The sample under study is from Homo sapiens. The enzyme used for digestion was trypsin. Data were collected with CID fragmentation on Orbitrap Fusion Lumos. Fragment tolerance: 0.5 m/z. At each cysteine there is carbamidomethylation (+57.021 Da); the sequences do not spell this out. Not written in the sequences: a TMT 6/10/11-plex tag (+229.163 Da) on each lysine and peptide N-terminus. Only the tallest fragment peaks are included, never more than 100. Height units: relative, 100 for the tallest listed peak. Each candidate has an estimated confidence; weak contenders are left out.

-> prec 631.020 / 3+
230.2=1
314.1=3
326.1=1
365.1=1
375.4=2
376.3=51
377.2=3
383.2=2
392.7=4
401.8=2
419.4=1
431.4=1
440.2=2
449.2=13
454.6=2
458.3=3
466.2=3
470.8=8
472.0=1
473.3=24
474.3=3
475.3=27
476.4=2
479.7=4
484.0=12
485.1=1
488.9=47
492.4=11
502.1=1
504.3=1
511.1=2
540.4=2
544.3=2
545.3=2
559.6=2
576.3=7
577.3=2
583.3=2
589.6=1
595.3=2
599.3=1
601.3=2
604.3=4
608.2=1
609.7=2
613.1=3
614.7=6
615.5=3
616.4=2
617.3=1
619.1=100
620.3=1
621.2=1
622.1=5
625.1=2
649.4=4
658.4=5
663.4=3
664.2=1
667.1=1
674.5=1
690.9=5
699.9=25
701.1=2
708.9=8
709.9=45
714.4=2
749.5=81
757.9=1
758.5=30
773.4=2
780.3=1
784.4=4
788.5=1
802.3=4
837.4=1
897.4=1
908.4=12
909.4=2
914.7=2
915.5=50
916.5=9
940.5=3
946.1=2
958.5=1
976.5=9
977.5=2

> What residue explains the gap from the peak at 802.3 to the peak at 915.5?
The gap comes to 113.2. The residue that fits is leucine or isoleucine (L/I), residue mass 113.1.

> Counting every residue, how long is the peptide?
Number of residues: 13.

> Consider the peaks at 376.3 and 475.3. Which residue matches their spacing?
Spacing 99.0 -> valine (V), residue mass 99.1.

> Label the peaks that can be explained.
376.3,y1
475.3,y2
576.3,y3
663.4,y4
976.5,y7
488.9,y7²⁺
545.3,y8²⁺
709.9,y11²⁺
473.3,b2
802.3,b5
915.5,b6
658.4,b10²⁺
708.9,b11²⁺
758.5,b12²⁺
784.4,b5-H2O
449.2,b6-H2O²⁺
649.4,b10-H2O²⁺
699.9,b11-H2O²⁺
749.5,b12-H2O²⁺
377.2,y1 iso1
474.3,b2 iso1
476.4,y2 iso1
577.3,y3 iso1
916.5,b6 iso1
977.5,y7 iso1

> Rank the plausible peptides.
DQDLTIPESSTVK (confidence 0.99)

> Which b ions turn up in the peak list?
b2, b5, b6, b10, b11 and b12.